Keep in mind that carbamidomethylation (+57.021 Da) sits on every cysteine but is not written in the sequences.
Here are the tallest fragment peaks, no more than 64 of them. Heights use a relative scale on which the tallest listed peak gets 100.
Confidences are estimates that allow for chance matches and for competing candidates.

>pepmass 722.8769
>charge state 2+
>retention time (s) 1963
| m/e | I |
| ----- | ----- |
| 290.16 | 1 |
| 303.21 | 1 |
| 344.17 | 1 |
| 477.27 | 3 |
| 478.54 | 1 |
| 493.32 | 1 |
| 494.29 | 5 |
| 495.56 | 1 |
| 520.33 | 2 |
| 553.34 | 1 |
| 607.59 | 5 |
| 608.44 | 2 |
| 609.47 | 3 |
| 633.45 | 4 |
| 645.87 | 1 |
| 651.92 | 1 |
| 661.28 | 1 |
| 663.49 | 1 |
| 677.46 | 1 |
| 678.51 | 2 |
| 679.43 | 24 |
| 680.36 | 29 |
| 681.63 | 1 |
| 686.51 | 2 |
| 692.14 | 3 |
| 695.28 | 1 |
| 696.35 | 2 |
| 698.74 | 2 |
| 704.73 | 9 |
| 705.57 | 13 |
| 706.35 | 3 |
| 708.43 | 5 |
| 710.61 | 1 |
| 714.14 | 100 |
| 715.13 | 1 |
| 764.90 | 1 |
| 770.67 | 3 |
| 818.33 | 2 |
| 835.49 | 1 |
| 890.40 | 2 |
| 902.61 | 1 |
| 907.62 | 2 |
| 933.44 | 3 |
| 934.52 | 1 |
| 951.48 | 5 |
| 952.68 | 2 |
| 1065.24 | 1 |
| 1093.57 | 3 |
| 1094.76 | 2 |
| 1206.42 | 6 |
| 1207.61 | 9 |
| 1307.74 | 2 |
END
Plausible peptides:
1. HTLGENIADNGGLK[+6.0201] - secure, 99%
PTMs: a heavy SILAC label on K14
Share of listed intensity explained: 55%
Protein's organism: Mus musculus
Neutral mass: 1443.739 Da
Residues the ladder does not order: T2-L3, G4-I7, N10-K14
Interpreted peaks: 477.27 (y5-NH3) | 494.29 (y5) | 609.47 (y6) | 680.36 (y7) | 714.14 (prec-H2O^2+) | 818.33 (b8-H2O) | 933.44 (b9-H2O) | 951.48 (b9) | 1093.57 (y11) | 1094.76 (y11 M+1) | 1307.74 (y13)

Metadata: The origin of the sample is Mus musculus. The sample: strain: TtT/GF; material: cultured cells; silac mix: vehicle (light) and SB431542 TGFβ receptor I inhibitor (heavy); fraction: fraction 6. Cleavage enzyme: trypsin. The spectra were recorded on LTQ Orbitrap. Fragment masses are of low resolution, good to about 0.5 m/z.